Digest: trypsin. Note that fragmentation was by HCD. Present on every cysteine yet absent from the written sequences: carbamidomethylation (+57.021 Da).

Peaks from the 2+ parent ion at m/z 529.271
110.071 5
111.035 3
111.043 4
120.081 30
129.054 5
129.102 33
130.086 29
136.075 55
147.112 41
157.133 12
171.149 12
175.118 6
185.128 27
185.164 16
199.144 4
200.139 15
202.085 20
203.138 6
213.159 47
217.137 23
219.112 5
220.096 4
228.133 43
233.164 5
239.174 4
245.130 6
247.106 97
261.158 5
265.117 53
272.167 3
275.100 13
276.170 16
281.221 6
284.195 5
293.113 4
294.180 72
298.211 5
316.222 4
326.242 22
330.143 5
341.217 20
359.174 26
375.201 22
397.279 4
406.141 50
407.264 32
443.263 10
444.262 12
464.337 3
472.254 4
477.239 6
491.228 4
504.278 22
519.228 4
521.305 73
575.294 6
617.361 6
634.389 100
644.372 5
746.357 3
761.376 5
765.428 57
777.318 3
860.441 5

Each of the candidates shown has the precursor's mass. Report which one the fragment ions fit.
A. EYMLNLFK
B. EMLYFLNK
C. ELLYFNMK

Candidate A, EYMLNLFK. Series b and y, matched ions: 8 for A, 3 for B and 1 for C.

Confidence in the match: 0.99
Peak annotations:
y1 +K	147.11
y2 +F	294.18
y3 +L	407.26
y4 +N	521.31
y4^2	261.16
y5 +L	634.39
y6 +M	765.43
b2 +EY	293.11
y1-H2O	129.10
y1-NH3	130.09
y2-H2O	276.17
y4-NH3	504.28
y5-NH3	617.36
b2-H2O	275.10
b3-H2O	406.14
b4-H2O	519.23
b6-H2O	746.36
a2	265.12
int. LN-CO	200.14
int. ML-CO	217.14
int. LN	228.13
int. ML	245.13
int. LNL	341.22
int. MLN	359.17
int. NLF	375.20
int. MLNL	472.25
imm(F)	120.08
imm(Y)	136.08